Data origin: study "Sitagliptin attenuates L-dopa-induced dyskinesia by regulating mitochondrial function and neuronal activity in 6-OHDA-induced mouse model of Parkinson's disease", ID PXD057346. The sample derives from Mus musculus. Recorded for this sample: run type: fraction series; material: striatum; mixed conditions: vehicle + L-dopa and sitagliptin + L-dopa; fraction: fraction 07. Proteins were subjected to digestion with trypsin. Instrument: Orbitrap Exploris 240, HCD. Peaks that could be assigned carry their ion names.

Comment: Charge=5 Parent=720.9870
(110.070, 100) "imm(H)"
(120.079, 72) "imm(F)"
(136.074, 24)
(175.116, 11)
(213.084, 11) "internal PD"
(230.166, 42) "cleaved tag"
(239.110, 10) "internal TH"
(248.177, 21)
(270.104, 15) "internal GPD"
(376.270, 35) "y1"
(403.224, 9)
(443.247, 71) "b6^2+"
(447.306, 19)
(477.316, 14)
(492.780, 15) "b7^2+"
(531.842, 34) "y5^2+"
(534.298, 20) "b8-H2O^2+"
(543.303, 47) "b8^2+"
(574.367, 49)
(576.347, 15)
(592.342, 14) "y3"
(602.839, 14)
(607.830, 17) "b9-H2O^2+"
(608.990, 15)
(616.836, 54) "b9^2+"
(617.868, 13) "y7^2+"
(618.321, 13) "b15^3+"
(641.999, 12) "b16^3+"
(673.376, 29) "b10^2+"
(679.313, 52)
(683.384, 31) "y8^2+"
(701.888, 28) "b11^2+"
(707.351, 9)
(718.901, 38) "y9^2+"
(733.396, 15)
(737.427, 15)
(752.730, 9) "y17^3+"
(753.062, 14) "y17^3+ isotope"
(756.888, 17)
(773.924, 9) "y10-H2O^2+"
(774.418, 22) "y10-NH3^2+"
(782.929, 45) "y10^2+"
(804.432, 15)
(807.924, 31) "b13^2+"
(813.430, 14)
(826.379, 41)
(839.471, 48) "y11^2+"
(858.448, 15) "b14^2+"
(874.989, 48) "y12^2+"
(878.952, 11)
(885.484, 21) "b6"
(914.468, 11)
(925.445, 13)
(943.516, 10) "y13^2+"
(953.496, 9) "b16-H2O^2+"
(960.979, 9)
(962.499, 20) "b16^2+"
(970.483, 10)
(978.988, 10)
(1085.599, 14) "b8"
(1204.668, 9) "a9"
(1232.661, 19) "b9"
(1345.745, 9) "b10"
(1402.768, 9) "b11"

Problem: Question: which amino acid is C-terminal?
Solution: Lysine, written K.

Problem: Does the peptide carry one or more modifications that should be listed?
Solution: Yes. Modification list: a TMT 6/10/11-plex tag on the N-terminus, a TMT 6/10/11-plex tag on K23 and a TMT 6/10/11-plex tag on K27.

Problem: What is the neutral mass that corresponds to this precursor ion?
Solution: It is 3599.899 Da, since (m/z − 1.00728) × 5 gives that value.

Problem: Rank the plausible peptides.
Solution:
- [TMT6plex]-RLAAEDVTFIGPDTHAIQAMGDK[TMT6plex]IESK[TMT6plex] - secure, 99%

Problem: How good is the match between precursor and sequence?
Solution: The error is -16.8 ppm, given a calculated m/z of 720.9991.